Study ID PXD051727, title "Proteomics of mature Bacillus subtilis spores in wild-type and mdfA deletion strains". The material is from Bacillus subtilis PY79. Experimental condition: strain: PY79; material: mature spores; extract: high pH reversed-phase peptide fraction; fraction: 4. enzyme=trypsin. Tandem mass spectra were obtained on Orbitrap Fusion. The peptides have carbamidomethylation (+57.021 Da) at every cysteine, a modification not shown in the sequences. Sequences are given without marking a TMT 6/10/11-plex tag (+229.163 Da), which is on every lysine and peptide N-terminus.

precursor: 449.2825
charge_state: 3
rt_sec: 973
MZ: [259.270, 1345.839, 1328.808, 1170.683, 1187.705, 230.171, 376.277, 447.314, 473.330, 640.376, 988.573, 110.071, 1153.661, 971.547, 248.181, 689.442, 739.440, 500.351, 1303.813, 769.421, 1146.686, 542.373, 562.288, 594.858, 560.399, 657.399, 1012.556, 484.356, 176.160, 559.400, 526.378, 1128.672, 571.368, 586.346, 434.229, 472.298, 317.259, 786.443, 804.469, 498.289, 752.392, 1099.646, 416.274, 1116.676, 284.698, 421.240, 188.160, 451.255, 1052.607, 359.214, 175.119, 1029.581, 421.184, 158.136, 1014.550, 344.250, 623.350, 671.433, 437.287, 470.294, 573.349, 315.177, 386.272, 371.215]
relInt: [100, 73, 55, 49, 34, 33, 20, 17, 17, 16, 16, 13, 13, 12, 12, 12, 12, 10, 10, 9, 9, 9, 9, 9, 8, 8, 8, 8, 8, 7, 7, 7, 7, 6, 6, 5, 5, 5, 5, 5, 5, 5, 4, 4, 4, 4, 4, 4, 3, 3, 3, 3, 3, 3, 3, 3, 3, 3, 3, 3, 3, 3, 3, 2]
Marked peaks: 376.277: y1, 447.314: y2, 560.399: y3, 689.442: y4, 804.469: y5, 386.272: b1, 542.373: b2, 657.399: b3, 786.443: b4, 671.433: y4-H2O, 640.376: b3-NH3, 769.421: b4-NH3, 1345.839: parent, 230.171: whole tag
Best hit: RRDELAK (high)
Bond coverage: 6 of 6; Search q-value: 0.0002; Protein: UPF0754 membrane protein YheB (yheB, O07543); Protein's organism: Bacillus subtilis; Observed mass: 1344.826 Da